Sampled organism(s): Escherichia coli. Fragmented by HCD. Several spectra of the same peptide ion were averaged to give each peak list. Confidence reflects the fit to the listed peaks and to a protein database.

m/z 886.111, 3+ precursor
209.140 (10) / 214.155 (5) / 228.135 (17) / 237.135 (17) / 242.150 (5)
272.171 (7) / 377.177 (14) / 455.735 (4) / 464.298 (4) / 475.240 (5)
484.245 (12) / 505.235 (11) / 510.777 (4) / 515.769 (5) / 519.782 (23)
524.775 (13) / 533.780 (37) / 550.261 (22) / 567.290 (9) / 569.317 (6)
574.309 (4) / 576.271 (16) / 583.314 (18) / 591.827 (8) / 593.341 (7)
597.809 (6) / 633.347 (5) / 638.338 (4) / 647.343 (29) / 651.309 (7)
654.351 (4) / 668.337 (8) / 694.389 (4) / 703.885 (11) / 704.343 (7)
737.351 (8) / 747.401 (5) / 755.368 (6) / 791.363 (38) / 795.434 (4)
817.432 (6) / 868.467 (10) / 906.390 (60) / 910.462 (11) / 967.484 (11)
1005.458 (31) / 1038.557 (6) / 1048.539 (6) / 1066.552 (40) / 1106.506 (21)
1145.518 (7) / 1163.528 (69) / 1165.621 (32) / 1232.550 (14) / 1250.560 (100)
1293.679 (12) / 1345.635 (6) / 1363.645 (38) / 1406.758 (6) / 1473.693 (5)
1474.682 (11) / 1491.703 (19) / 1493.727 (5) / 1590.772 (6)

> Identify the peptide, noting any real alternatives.
* HVKVETTDGVVQLSGTVDSQAQSDR | very strong, 99%

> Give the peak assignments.
mz,ion
209.140,a2
214.155,int(QL-CO)
228.135,int(VQ)
237.135,b2
242.150,int(QL)
377.177,y3
455.735,b8^2+
464.298,b4
475.240,b9-H2O^2+
484.245,b9^2+
505.235,y4
524.775,b10-H2O^2+
533.780,b10^2+
574.309,b11-H2O^2+
576.271,y5
583.314,b11^2+
593.341,b5
638.338,b12-H2O^2+
647.343,b12^2+
694.389,b6
703.885,b13^2+
737.351,y14-H2O^2+
747.401,b14^2+
791.363,y7
795.434,b7
817.432,b16-H2O^2+
906.390,y8
910.462,b8
967.484,b9
1005.458,y9
1038.557,a10
1048.539,b10-H2O
1066.552,b10
1106.506,y10
1145.518,y11-H2O
1163.528,y11
1165.621,b11
1232.550,y12-H2O
1250.560,y12
1293.679,b12
1345.635,y13-H2O
1363.645,y13
1406.758,b13
1473.693,y14-H2O
1474.682,y14-NH3
1491.703,y14
1590.772,y15